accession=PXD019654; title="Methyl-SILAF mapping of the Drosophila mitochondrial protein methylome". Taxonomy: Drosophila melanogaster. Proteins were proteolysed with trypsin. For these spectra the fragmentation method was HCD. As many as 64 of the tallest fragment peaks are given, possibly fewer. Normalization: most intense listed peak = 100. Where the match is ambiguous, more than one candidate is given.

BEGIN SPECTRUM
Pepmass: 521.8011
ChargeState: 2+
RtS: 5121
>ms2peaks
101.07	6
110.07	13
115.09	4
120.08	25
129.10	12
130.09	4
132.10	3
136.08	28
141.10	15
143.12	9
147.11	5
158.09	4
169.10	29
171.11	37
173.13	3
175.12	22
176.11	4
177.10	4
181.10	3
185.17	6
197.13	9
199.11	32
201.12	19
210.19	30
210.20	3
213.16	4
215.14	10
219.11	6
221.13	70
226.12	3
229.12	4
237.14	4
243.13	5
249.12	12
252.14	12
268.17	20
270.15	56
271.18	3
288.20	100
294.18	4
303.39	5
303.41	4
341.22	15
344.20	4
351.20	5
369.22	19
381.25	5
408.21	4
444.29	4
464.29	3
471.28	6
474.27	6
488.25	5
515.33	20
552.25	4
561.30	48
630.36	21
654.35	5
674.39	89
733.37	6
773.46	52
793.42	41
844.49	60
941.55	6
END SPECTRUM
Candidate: TPAVLSADLR, very high
Precursor error: +5.5 ppm
Matched intensity: 63%
Bonds covered: 8 of 9
Protein: Electron transfer flavoprotein subunit beta (Etfb, Q8MR58)
Residues: 176-185
Observed mass: 1041.588 Da
Stretches of unproven order: A7-D8
Peak assignments: 175.12: y1; 288.20: y2; 474.27: y4; 561.30: y5; 674.39: y6; 773.46: y7; 844.49: y8; 941.55: y9; 471.28: y9^2; 199.11: b2; 270.15: b3; 369.22: b4; 158.09: y1-NH3; 271.18: y2-NH3; 181.10: b2-H2O; 252.14: b3-H2O; 351.20: b4-H2O; 464.29: b5-H2O; 171.11: a2; 341.22: a4; 141.10: internal PA-CO; 169.10: internal PA; 173.13: internal LS-CO; 185.17: internal VL-CO; 201.12: internal LS; 213.16: internal VL; 229.12: internal DL; 268.17: internal PAV; 381.25: internal PAVL
Probable co-eluting peptide: TFYDAAVVR (2+), giving 249.12: b2; 444.29: y4; 515.33: y5; 630.36: y6; 793.42: y7